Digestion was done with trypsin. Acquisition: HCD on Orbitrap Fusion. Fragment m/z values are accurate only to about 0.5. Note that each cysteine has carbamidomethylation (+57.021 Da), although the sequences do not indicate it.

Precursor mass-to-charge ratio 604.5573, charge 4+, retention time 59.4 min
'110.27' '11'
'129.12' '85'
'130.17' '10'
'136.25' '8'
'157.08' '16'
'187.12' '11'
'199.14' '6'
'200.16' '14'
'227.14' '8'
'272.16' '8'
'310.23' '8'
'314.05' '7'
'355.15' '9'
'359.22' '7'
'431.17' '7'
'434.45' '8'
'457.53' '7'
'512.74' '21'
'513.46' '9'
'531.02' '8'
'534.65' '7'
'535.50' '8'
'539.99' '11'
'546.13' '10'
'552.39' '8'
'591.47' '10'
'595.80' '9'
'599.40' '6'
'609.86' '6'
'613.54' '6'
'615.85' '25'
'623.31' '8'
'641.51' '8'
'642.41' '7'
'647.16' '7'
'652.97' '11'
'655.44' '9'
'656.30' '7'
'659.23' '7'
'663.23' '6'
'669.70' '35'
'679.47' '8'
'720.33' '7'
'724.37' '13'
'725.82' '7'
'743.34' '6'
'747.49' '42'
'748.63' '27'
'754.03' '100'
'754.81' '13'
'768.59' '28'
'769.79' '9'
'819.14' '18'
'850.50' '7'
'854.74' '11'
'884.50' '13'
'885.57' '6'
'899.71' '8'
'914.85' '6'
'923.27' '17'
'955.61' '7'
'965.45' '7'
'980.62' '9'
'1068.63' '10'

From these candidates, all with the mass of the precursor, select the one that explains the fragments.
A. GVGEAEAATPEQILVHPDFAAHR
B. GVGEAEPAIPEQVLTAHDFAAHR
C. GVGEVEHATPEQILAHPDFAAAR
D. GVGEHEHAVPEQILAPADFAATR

GVGEVEHATPEQILAHPDFAAAR, labeled C.

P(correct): 99%
Fragment ions: y5 535.50, y7 747.49, y8 884.50, y9 955.61, y10 1068.63, y11(2+) 591.47, y12(2+) 655.44, y14(2+) 768.59, y14(3+) 512.74, y15(2+) 819.14, y16(2+) 854.74, y17(2+) 923.27, y17(3+) 615.85, y21(3+) 754.03, b2 157.08, b21(3+) 724.37, a2 129.12, Imm-H 110.27, y8+i 885.57